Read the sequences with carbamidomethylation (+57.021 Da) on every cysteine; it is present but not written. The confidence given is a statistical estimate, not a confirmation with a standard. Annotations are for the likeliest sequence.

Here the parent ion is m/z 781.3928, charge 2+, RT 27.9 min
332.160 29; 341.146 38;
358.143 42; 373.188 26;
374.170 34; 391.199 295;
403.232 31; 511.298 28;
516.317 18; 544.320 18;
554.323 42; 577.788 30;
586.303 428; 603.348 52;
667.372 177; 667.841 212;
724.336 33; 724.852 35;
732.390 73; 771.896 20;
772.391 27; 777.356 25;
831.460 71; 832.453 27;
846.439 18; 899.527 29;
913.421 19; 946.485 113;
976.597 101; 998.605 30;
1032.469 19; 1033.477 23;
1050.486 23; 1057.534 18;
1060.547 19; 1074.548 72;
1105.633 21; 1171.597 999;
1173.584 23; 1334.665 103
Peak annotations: 403.232: y3 +VER, 516.317: y4 +I, 603.348: y5 +S, 732.390: y6 +E, 831.460: y7 +V, 946.485: y8 +D, 1074.548: y9 +Q, 1171.597: y10 +P, 586.303: y10 2+, 1334.665: y11 +Y, 667.841: y11 2+, 391.199: b3 +NLY, 577.788: y10-NH3 2+, 373.188: b3-H2O, 374.170: b3-NH3, 772.391: precursor-H2O 2+, 341.146: int. PQD
Best candidate: NLYPQDVESIVER, probability 99%
Modifications: none
Neutral mass: 1560.771 Da

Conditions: The specimen is from Myxococcus xanthus DK 1622. Experimental condition: strain: DK1622 background; material: cells. Protein digestion was performed with trypsin. Instrument: Orbitrap Exploris 480 (fragmentation by HCD).